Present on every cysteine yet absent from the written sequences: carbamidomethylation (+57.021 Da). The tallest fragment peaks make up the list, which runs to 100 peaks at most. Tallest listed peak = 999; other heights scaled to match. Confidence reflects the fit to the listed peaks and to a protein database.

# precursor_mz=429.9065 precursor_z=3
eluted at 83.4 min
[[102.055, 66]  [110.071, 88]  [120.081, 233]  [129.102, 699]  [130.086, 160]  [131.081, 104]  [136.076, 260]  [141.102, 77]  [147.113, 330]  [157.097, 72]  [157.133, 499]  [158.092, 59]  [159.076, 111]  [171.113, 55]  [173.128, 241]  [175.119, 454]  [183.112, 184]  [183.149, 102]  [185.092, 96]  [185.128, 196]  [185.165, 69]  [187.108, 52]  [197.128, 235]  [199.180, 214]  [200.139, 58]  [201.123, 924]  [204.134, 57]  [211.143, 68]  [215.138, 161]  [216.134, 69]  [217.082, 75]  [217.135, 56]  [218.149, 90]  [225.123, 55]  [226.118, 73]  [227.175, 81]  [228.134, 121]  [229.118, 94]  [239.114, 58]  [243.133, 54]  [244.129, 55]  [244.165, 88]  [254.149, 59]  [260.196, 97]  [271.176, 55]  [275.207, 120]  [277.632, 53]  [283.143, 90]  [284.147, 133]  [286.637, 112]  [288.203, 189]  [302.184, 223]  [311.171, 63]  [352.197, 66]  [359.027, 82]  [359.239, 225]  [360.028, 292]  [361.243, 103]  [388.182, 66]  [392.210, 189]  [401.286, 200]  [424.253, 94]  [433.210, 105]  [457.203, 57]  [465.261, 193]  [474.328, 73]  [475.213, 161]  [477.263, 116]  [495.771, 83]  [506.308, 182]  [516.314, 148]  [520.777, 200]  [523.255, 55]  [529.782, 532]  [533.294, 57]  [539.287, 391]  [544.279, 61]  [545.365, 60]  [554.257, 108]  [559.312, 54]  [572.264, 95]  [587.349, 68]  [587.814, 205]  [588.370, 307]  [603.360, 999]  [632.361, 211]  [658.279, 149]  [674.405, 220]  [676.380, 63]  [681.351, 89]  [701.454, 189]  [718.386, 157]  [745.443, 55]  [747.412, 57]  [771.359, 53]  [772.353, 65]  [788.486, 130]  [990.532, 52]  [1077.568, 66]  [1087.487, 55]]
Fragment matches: y1 175.119; y2 288.203; y3 359.239; y4 506.308; y5 603.360; y5²⁺ 302.184; y6 718.386; y9 990.532; y9²⁺ 495.771; y10 1077.568; y10²⁺ 539.287; y11²⁺ 587.814; y11³⁺ 392.210; b2 211.143; y1-NH3 158.092; y2-NH3 271.176; a2 183.149; int GSKD 388.182; int PSGSKD 572.264; immonium F 120.081
Matches:
- IPSGSKDPFALR [99%]
Modifications: none | Calculated mass: 1286.6983 Da | Precursor error: -0.5 ppm | Bond coverage: 9 of 11 | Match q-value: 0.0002 | Neutral mass: 1286.698 Da

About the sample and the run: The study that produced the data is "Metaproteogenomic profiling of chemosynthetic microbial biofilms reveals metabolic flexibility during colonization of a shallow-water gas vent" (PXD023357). Conditions of this sample: organism: microbial mat metagenome (Epsilon- and Gammaproteobacteria); material: filamentous microbial biofilm; setting: shallow-water marine gas vent, about 3 m depth; extract: total protein, Laemmli buffer and urea, in-gel trypsin digest; method: label-free nanoLC-MS/MS, C18, Q Exactive HF, data-dependent acquisition. Enzyme: trypsin.